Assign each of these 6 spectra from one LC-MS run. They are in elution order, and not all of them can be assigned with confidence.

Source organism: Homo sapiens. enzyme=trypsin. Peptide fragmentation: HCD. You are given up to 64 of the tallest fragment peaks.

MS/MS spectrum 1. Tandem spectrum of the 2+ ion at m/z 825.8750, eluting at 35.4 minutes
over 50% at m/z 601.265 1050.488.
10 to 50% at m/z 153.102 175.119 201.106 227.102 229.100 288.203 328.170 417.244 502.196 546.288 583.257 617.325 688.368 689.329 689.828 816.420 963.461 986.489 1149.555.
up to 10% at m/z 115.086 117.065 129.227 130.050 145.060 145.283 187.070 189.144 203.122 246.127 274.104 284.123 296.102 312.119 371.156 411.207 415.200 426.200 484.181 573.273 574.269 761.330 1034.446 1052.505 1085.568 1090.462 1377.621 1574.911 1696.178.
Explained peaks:
mz,ion
175.119,y1 +R
288.203,y2 +I
417.244,y3 +E
546.288,y4 +E
617.325,y5 +A
688.368,y6 +A
816.420,y7 +Q
963.461,y8 +M[Oxidation]
1050.488,y9 +S
1149.555,y10 +V
689.329,y12²⁺ +PM
145.060,b2 +SG
274.104,b3 +E
371.156,b4 +P
502.196,b5 +M
601.265,b6 +V
986.489,y9-CH4SO
484.181,b5-H2O
583.257,b6-H2O
117.065,a2
573.273,a6
187.070,int. GE
201.106,int. PM-CO
227.102,int. EP
229.100,int. PM
284.123,int. GEP
328.170,int. PMV
415.200,int. PMVS
689.828,y12²⁺ isotope
Best hit: SGEPMVSM[Oxidation]QAAEEIR - 99%
Modified residues: oxidation on M8 | Species: Homo sapiens

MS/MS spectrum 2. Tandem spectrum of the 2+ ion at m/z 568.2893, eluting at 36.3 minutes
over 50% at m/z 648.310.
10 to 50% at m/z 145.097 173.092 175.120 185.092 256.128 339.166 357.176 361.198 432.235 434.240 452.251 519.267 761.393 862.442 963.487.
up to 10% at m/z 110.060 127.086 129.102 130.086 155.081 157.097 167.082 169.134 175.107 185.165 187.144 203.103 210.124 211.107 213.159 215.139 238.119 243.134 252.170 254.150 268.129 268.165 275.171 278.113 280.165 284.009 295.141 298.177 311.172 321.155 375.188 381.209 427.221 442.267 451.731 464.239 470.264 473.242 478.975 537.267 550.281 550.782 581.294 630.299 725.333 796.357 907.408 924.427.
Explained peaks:
mz,ion
175.120,y1 +R
361.198,y2 +W
432.235,y3 +A
519.267,y4 +S
648.310,y5 +Q[Deamidated]
761.393,y6 +I
862.442,y7 +T
963.487,y8 +T
173.092,b2 +AT
375.188,b4 +TT
630.299,y5-H2O
473.242,y8-H2O²⁺
155.081,b2-H2O
256.128,b3-H2O
357.176,b4-H2O
470.264,b5-H2O
145.097,a2
175.107,int. TT-CO
185.092,int. TT-H2O
187.144,int. TI-CO
203.103,int. TT
215.139,int. TI
243.134,int. IQ[Deamidated]
Best hit: ATTTIQ[Deamidated]SAWR - 99%
Modified residues: deamidation on Q6 | Species: Homo sapiens

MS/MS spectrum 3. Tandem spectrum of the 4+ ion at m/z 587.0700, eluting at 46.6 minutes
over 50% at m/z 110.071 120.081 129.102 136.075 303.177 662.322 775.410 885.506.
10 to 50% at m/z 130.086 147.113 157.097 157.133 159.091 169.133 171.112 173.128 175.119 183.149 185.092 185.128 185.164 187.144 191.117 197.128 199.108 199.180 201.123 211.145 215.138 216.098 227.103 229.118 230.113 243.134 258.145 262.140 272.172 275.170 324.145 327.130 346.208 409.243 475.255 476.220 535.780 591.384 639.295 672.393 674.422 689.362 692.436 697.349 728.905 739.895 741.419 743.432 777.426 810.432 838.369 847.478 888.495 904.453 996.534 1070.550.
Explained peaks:
mz,ion
147.113,y1 +K
275.170,y2 +Q
346.208,y3 +A
475.255,y4 +E
885.506,y8
662.322,b5
775.410,b6 +I
888.495,b7 +I
129.102,y1-H2O
130.086,y1-NH3
258.145,y2-NH3
777.426,y14-NH3²⁺
136.075,imm(Y)
Best hit: YNRLDIIETN[Deamidated]VKPSILEAQK - 65%; else YNRLDIIETNVKPSILEAQK with an M+1 precursor - 25%
A deamidated peptide is hard to tell from a heavier isotope of the unmodified one.
Species: Homo sapiens

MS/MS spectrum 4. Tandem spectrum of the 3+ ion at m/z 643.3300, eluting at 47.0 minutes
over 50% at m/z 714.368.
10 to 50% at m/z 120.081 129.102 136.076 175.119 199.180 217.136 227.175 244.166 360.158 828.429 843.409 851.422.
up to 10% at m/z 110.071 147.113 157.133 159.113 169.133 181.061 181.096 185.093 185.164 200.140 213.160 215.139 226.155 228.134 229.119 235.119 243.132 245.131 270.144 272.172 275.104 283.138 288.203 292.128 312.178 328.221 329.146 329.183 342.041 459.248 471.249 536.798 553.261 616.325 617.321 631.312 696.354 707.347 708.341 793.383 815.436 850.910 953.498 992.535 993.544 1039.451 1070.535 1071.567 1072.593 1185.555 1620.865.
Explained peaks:
mz,ion
175.119,y1 +R
312.178,y2 +H
459.248,y3 +F
617.321,y5 +SA
714.368,y6 +P
843.409,y7 +E
1070.535,y9 +NI
1185.555,y10 +D
707.347,y12²⁺ +EV
850.910,y15²⁺ +TSV
227.175,b2 +LL
328.221,b3 +T
696.354,y6-H2O
953.498,b9-H2O
199.180,a2
185.093,int. PS
200.140,int. NI-CO
215.139,int. LT
228.134,int. NI
229.119,int. VE
243.132,int. IE
329.146,int. VDN
110.071,imm(H)
120.081,imm(F)
Best hit: LLTSVEVDNIEPSAFHR with an M+1 precursor - 90%
Modified residues: none | Species: Homo sapiens

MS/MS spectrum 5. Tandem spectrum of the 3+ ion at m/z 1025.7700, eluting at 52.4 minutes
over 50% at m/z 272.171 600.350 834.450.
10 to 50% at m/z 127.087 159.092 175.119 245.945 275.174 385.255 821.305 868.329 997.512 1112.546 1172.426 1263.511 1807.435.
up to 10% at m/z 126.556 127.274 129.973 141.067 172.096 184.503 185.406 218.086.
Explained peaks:
mz,ion
175.119,y1 +R
272.171,y2 +P
385.255,y3 +L
600.350,y5 +SQ
834.450,y7 +SF
997.512,y8 +Y
821.305,b8
159.092,imm(W)
Best hit: AMEDTSGEPAAEDEGDTAWNYSFSQLPR with an M+1 precursor - 55%; else AMEDTSGEPAAEDEGDTAWN[Deamidated]YSFSQLPR - 35%
A deamidated peptide is hard to tell from a heavier isotope of the unmodified one.
Species: Homo sapiens

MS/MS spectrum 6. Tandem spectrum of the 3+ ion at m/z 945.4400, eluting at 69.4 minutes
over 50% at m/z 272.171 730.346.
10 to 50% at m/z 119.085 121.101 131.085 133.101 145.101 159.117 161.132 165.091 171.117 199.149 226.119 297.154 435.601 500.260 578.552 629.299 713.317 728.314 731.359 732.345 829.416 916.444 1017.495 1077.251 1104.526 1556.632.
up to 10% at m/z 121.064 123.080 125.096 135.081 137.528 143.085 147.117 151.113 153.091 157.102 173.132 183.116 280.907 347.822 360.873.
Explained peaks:
mz,ion
272.171,y2 +PR
500.260,y4 +NN
629.299,y5 +E
730.346,y6 +T
829.416,y7 +V
916.444,y8 +S
1017.495,y9 +T
1104.526,y10 +S
728.314,b7
713.317,y6-NH3
226.119,int. PQ
297.154,int. PQA
Best hit: VADVNDNPPNFPQASYSTSVTENNPR with an M+1 precursor - 90%
Modified residues: none | Species: Homo sapiens